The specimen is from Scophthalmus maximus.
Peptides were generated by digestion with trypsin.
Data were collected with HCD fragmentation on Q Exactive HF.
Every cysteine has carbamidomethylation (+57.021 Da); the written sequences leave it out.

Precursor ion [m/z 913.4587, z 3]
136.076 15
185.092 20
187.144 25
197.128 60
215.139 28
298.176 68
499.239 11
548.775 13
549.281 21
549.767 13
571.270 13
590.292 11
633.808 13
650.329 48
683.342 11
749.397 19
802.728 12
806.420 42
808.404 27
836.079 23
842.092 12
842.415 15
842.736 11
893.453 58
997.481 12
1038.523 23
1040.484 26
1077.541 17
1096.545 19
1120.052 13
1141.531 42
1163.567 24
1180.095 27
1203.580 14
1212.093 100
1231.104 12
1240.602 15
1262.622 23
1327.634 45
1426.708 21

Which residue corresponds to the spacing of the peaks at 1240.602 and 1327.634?
The step is 87.032; serine (S) has residue mass 87.032 and matches it.

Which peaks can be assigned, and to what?
y4+ 549.281
y5+ +T 650.329
y6+ +V 749.397
y7+ +G 806.420
y8+ +S 893.453
y9+ +M[Oxidation] 1040.484
y10+ +T 1141.531
y10++ 571.270
y11+ +V 1240.602
y12+ +S 1327.634
y13+ +V 1426.708
y19++ 1038.523
y20++ +Y 1120.052
y21++ +S 1163.567
y22++ +P 1212.093
y23++ +T 1262.622
b2+ +LT 215.139
y10-CH4SO+ 1077.541
y22-CH4SO++ 1180.095
y22-NH3++ 1203.580
b2-H2O+ 197.128
b3-H2O+ 298.176
a2+ 187.144
int. PS 185.092
Y immonium 136.076

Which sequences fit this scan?
LTTPSYGDLNHLVSVTM[Oxidation]SGVTTCLR (very high, 99%)